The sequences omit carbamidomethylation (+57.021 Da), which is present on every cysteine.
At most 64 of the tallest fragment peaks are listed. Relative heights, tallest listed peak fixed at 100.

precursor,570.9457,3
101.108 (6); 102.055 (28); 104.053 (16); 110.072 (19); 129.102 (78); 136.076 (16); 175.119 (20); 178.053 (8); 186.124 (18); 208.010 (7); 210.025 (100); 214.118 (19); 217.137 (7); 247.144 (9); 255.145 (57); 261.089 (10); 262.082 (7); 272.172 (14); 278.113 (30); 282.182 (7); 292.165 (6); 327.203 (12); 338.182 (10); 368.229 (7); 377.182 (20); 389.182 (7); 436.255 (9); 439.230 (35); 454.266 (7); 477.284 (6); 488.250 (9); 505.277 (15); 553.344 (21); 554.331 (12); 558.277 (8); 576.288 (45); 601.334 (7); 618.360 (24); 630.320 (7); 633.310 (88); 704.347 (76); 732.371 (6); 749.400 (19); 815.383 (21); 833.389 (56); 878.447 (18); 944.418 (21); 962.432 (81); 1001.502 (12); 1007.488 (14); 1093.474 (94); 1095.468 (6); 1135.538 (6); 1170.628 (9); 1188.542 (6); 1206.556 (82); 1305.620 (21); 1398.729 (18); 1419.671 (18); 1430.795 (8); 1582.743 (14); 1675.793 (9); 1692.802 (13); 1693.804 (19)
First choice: KYNVLMEEAGHTYR (prob. 99%)
Modified residues: none
Elemental formula: C75H115N21O23S
Theoretical neutral mass: 1709.8195 Da
Intensity explained: 69%
Cleavages seen: 13 of 13
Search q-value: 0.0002
Observed mass: 1709.815 Da
Peak assignments:
101.108 (6) [a1]; 102.055 (28) [imm. E]; 104.053 (16) [imm. M]; 110.072 (19) [imm. H]; 129.102 (78) [n/a]; 136.076 (16) [imm. Y]; 175.119 (20) [y1]; 178.053 (8) [n/a]; 186.124 (18) [internal NV-CO]; 208.010 (7) [n/a]; 210.025 (100) [n/a]; 214.118 (19) [internal NV]; 217.137 (7) [n/a]; 247.144 (9) [n/a]; 255.145 (57) [n/a]; 261.089 (10) [internal ME]; 262.082 (7) [n/a]; 272.172 (14) [n/a]; 278.113 (30) [internal YN]; 282.182 (7) [n/a]; 292.165 (6) [b2]; 327.203 (12) [internal NVL]; 338.182 (10) [y2]; 368.229 (7) [n/a]; 377.182 (20) [internal YNV]; 389.182 (7) [b3-NH3]; 436.255 (9) [n/a]; 439.230 (35) [y3]; 454.266 (7) [n/a]; 477.284 (6) [a4]; 488.250 (9) [b4-NH3]; 505.277 (15) [b4]; 553.344 (21) [n/a]; 554.331 (12) [n/a]; 558.277 (8) [y4-H2O]; 576.288 (45) [y4]; 601.334 (7) [b5-NH3]; 618.360 (24) [b5]; 630.320 (7) [n/a]; 633.310 (88) [y5]; 704.347 (76) [y6]; 732.371 (6) [b6-NH3]; 749.400 (19) [b6]; 815.383 (21) [y7-H2O]; 833.389 (56) [y7]; 878.447 (18) [b7]; 944.418 (21) [y8-H2O]; 962.432 (81) [y8]; 1001.502 (12) [n/a]; 1007.488 (14) [b8]; 1093.474 (94) [y9]; 1095.468 (6) [n/a]; 1135.538 (6) [b10]; 1170.628 (9) [n/a]; 1188.542 (6) [y10-H2O]; 1206.556 (82) [y10]; 1305.620 (21) [y11]; 1398.729 (18) [n/a]; 1419.671 (18) [y12]; 1430.795 (8) [n/a]; 1582.743 (14) [y13]; 1675.793 (9) [n/a]; 1692.802 (13) [n/a]; 1693.804 (19) [n/a]

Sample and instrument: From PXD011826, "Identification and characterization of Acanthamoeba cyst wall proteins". Derived from Acanthamoeba castellanii str. Neff. Proteomic identification of cyst wall proteins of Acanthamoeba castellanii from purified mature cyst walls. Biological replicates were digested in solution or in gel with trypsin or chymotrypsin and analysed by LC-MS/MS to identify lectin families. Experimental condition: strain: Neff; material: purified mature cyst walls. Proteins were proteolysed with trypsin.